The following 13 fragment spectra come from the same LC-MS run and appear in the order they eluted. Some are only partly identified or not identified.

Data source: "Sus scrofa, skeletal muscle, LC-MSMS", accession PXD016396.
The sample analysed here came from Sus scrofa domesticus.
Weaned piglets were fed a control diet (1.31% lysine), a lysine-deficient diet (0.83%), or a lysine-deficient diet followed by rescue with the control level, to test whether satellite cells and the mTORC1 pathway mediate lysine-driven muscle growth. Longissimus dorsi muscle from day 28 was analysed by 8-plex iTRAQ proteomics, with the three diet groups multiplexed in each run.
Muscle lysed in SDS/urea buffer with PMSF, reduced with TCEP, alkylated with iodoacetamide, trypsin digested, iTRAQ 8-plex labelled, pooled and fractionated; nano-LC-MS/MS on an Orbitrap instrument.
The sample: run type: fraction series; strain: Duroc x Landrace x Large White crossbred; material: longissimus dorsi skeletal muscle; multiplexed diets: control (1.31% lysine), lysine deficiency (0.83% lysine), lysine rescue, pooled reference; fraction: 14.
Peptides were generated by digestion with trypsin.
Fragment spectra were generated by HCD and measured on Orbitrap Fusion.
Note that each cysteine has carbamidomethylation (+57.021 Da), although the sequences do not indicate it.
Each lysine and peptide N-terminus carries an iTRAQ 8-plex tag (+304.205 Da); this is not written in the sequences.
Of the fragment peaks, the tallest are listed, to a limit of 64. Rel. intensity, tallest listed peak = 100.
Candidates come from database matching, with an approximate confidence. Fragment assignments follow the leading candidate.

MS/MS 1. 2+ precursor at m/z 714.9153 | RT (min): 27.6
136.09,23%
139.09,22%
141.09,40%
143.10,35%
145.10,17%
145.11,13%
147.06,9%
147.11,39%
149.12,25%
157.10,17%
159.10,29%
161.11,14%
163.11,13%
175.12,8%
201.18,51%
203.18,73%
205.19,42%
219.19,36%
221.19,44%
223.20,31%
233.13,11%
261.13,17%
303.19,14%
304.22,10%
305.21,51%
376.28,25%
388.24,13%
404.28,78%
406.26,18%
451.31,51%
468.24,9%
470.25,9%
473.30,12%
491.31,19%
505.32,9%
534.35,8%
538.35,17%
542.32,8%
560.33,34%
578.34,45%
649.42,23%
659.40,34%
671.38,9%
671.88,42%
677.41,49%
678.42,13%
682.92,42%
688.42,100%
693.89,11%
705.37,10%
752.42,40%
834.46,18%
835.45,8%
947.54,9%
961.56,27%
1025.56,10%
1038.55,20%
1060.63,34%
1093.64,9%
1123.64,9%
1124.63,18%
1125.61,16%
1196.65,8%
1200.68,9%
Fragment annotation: 451.31 y1 +K, 752.42 y4 +PGM[+15.9949], 404.28 b1 +V, 491.31 b2 +S, 578.34 b3 +S, 677.41 b4 +V, 534.35 y2-CH4SO, 688.42 y4-CH4SO, 834.46 y5-NH3, 961.56 y7-CH4SO, 473.30 b2-H2O, 560.33 b3-H2O, 659.40 b4-H2O, 376.28 a1, 649.42 a4, 682.92 p-CH4SO(2+)
Proposed sequence: VSSVPGM[+15.9949]K [70%]

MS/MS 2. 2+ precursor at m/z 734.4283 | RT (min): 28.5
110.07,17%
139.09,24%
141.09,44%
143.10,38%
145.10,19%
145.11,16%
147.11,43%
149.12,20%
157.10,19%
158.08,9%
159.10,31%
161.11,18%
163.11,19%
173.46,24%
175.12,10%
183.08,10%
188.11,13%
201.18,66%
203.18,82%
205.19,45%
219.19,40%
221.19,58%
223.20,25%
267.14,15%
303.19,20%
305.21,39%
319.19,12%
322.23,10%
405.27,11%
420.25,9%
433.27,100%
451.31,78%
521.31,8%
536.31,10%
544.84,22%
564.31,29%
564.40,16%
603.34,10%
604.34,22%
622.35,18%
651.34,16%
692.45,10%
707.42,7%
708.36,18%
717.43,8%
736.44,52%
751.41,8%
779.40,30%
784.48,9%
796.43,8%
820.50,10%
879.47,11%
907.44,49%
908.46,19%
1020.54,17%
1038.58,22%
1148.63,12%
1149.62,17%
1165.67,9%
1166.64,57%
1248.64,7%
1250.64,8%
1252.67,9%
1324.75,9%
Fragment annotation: none
Proposed sequence: no confident match

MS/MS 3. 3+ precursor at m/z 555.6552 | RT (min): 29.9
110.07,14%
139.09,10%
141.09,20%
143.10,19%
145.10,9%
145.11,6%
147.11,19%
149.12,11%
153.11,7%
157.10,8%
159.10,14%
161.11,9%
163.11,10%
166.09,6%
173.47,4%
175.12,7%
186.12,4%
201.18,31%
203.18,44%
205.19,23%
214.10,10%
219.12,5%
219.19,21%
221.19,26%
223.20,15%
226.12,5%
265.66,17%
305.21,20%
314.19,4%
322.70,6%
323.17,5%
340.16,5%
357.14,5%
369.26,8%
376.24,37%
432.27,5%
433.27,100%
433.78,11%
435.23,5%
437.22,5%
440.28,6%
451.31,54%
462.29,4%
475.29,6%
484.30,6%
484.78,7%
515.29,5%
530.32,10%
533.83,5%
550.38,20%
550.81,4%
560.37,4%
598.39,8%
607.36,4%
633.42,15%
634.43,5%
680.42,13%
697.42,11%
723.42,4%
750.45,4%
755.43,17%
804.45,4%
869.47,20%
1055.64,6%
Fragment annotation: 451.31 y1 +K, 550.38 y2 +V, 697.42 y3 +M[+15.9949], 376.24 b1 +A, 433.27 b2 +G, 530.32 b3 +P, 755.43 b5 +PQ, 869.47 b6 +N, 633.42 y3-CH4SO, 340.16 internal PQN
Proposed sequence: AGPPQNVM[+15.9949]VK [99%]
Monoisotopic mass: 1663.9541 Da; Precursor mass error: -6.2 ppm; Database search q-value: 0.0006

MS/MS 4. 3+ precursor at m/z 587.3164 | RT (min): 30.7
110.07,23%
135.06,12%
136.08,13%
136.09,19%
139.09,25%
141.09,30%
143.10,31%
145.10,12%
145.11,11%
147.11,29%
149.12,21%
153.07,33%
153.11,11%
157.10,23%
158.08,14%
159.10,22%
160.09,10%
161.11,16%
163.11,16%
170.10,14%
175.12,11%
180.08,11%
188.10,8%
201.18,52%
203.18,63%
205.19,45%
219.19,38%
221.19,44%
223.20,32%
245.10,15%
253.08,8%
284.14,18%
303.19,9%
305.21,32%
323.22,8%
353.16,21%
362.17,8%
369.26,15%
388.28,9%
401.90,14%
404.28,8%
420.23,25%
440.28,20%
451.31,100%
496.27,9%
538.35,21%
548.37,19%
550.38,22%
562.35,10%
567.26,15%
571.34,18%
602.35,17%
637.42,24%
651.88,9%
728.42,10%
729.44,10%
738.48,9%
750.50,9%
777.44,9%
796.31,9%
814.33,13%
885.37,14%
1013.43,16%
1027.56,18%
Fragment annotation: none
Proposed sequence: unassigned

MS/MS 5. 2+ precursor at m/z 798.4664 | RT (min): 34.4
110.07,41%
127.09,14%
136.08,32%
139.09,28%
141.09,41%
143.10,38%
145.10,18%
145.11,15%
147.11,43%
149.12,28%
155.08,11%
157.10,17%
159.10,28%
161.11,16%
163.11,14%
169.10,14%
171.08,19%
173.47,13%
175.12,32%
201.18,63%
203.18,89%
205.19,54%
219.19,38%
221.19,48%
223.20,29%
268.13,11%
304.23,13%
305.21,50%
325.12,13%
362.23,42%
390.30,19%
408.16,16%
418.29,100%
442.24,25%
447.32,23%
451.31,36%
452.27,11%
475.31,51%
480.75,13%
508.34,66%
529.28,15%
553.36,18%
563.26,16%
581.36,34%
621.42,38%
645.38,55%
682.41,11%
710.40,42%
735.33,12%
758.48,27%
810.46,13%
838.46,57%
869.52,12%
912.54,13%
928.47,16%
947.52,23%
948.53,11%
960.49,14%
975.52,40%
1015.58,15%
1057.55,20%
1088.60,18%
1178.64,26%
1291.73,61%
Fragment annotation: 451.31 y1 +K, 508.34 y2 +G, 621.42 y3 +L, 758.48 y4 +H, 1015.58 y6 +EQ, 1178.64 y7 +Y, 418.29 b1 +L, 581.36 b2 +Y, 710.40 b3 +E, 838.46 b4 +Q, 975.52 b5 +H, 1088.60 b6 +L, 390.30 a1, 553.36 a2, 682.41 a3, 810.46 a4, 947.52 a5, 110.07 imm. H, 136.08 imm. Y
Proposed sequence: LYEQHLGK [99%]
Monoisotopic mass: 1594.9293 Da; Precursor mass error: -6.9 ppm; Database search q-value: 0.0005

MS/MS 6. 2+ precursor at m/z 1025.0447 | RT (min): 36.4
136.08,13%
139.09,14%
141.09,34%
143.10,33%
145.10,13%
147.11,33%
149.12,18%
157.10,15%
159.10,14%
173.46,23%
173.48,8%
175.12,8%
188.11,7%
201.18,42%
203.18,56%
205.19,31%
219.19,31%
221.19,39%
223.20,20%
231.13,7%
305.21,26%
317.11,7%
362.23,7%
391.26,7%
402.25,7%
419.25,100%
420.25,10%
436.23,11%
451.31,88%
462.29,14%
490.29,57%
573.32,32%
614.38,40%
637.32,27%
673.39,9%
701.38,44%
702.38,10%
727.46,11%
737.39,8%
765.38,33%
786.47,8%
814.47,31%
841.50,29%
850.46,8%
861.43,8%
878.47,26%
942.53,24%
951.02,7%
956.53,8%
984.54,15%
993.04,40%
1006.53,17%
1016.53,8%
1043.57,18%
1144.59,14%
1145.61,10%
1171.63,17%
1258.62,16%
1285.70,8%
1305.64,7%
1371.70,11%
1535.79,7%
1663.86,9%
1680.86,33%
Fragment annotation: 451.31 y1 +K, 614.38 y2 +Y, 727.46 y3 +L, 841.50 y4 +N, 956.53 y5 +D, 1043.57 y6 +S, 1171.63 y7 +Q, 419.25 b1 +N, 490.29 b2 +A, 637.32 b3 +M[+15.9949], 765.38 b4 +Q, 878.47 b5 +I, 1006.53 b6 +Q, 573.32 b3-CH4SO, 701.38 b4-CH4SO, 814.47 b5-CH4SO, 861.43 b5-NH3, 942.53 b6-CH4SO, 1144.59 b8-CH4SO, 1258.62 b9-CH4SO, 391.26 a1, 462.29 a2, 737.39 a4, 993.04 p-CH4SO(2+), 1016.53 p-NH3(2+), 136.08 imm. Y
Proposed sequence: NAM[+15.9949]QIQSDNLYK [99%]
Monoisotopic mass: 2048.0822 Da; Precursor mass error: -3.6 ppm; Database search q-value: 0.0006

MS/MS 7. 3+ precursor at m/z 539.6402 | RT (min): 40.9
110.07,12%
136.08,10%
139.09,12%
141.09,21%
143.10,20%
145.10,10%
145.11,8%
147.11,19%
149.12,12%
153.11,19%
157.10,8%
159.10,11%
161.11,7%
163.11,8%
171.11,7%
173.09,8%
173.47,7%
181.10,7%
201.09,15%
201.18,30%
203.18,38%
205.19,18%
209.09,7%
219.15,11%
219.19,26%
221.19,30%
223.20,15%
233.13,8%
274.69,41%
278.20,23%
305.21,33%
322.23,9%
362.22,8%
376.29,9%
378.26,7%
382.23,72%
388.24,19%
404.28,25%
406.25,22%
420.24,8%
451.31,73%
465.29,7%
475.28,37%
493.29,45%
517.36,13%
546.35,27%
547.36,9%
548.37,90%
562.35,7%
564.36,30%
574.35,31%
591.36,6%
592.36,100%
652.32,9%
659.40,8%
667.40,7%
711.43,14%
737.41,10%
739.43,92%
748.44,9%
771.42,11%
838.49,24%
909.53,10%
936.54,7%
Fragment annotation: none
Proposed sequence: not identified

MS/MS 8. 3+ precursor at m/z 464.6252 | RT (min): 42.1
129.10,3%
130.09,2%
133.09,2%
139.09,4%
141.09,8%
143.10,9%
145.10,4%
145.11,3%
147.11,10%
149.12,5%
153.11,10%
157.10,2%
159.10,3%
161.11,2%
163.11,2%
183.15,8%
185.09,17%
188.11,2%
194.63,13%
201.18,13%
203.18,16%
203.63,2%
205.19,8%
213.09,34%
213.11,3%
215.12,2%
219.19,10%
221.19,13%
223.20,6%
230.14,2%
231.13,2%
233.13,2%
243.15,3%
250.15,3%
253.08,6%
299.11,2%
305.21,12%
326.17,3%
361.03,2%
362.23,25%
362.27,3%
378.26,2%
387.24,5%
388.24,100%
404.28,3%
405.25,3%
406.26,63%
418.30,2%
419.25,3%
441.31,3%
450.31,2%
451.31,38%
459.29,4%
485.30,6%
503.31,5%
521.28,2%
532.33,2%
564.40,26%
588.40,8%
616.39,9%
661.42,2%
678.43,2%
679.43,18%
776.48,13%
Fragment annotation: 451.31 y1 +K, 564.40 y2 +L, 679.43 y3 +D, 776.48 y4 +P, 406.26 b1 +T, 503.31 b2 +P, 616.39 b3 +I, 661.42 y3-H2O, 485.30 b2-H2O, 378.26 a1, 588.40 a3, 326.17 internal IPD, 305.21 tag ion
Proposed sequence: TPIPDLK [99%]
Monoisotopic mass: 1390.8645 Da; Precursor mass error: -7.7 ppm; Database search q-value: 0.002

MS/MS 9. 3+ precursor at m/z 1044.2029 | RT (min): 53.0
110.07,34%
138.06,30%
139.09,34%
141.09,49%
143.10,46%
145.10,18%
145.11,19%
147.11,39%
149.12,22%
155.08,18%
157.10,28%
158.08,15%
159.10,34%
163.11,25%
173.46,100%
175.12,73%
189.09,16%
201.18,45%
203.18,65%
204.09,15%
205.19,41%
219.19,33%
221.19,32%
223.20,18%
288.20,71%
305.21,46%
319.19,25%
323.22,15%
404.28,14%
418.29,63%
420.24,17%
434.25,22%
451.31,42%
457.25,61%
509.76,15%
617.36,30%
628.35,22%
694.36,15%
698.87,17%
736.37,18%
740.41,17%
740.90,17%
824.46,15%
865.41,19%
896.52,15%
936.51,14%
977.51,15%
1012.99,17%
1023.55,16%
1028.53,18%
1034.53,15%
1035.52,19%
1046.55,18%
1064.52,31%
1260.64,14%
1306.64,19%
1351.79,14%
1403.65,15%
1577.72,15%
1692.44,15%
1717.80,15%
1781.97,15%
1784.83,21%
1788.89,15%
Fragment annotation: 175.12 y1 +R, 736.37 y6, 865.41 y7 +E, 1064.52 y9 +AQ, 418.29 b1 +L, 1351.79 b6, 740.41 b7(2+) +Q, 977.51 b11(2+)
Proposed sequence: LQEDKEQM[+15.9949]AQQLAQETQGFQR [75%]

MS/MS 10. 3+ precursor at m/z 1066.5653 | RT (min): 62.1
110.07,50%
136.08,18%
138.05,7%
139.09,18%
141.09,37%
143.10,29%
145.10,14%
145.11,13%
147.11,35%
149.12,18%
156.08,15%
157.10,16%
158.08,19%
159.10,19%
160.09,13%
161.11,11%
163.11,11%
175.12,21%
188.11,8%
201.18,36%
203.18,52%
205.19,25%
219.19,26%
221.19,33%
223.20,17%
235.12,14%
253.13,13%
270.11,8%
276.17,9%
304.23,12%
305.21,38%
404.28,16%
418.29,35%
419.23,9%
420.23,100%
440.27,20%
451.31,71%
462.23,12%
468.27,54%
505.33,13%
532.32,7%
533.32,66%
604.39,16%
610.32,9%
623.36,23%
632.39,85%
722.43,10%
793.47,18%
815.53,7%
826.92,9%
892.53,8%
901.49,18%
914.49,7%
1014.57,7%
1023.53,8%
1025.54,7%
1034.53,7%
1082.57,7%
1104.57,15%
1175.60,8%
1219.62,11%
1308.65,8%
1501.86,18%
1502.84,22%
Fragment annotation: 175.12 y1 +R, 276.17 y2 +T, 462.23 y4 +GE, 1104.57 y9, 468.27 b1 +Y, 440.27 a1, 136.08 imm. Y
Proposed sequence: YPALTKPENQDIDWTLLEGETR [60%]

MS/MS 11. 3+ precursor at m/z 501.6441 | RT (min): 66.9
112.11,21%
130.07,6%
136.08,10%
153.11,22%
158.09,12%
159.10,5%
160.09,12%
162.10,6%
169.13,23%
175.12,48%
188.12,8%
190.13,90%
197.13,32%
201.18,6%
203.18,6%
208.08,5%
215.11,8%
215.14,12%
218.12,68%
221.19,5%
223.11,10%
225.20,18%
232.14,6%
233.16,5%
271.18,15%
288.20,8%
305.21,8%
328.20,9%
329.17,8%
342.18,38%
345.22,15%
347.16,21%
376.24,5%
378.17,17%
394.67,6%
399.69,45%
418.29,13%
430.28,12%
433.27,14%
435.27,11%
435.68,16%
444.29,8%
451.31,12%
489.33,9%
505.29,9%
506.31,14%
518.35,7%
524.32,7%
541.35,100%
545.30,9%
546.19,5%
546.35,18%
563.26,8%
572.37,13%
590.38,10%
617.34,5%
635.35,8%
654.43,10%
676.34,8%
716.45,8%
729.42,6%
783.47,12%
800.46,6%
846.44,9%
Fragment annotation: 175.12 y1 +R, 430.28 y4 +ALA, 545.30 y5 +D, 729.42 y7 +AL, 800.46 y8 +A, 418.29 b1 +L, 489.33 b2 +A, 590.38 b3 +T, 158.09 y1-NH3, 572.37 b3-H2O
Proposed sequence: LATLAALDALAR [90%]
Monoisotopic mass: 1501.9135 Da; Precursor mass error: -2.0 ppm; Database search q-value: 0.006

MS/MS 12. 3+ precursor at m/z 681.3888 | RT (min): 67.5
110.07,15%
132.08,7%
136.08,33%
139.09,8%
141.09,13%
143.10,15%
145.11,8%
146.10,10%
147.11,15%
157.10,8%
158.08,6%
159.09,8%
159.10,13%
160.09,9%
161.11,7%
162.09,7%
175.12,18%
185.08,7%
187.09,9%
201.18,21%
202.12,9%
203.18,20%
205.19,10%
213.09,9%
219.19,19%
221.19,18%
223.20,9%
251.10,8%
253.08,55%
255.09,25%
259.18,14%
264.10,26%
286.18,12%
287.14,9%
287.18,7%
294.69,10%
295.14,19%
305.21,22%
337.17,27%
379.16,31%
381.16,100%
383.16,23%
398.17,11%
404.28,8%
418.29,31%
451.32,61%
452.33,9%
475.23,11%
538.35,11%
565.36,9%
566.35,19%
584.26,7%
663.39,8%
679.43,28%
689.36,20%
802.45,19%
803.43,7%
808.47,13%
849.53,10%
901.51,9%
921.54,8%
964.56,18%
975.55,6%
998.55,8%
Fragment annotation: 451.32 y1 +K, 294.69 y2(2+) +H, 418.29 b1 +L, 565.36 b2 +F, 808.47 b4 +WG, 921.54 b5 +I, 286.18 y2-NH3(2+), 110.07 imm. H, 159.09 imm. W
Proposed sequence: LFWGIFDSLAHK [70%]

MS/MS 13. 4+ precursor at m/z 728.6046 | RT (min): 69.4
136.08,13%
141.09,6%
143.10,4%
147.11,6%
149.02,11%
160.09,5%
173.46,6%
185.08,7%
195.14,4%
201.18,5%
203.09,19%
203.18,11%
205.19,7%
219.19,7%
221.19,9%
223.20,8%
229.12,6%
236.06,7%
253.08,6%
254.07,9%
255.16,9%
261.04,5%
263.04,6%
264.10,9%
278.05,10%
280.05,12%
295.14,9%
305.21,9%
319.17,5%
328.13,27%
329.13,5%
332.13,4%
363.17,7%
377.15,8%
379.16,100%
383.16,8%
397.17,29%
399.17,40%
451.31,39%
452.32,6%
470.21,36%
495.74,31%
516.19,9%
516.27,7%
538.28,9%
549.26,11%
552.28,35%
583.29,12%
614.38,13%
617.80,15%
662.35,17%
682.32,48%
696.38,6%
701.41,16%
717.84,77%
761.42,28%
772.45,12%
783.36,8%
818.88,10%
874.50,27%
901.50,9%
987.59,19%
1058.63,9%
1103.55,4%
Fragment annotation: 451.31 y1 +K, 614.38 y2 +Y, 701.41 y3 +S, 772.45 y4 +A, 901.50 y5 +E, 495.74 b7(2+), 1103.55 b8 +L, 552.28 b8(2+), 617.80 b9(2+) +M, 682.32 b10(2+) +E, 717.84 b11(2+) +A, 783.36 b12(2+) +M, 818.88 b13(2+) +A, 332.13 internal MEA, 136.08 imm. Y
Proposed sequence: ASSHSTDLMEAMAMGSVEASYK [99%]
Monoisotopic mass: 2910.4023 Da; Precursor mass error: -4.5 ppm; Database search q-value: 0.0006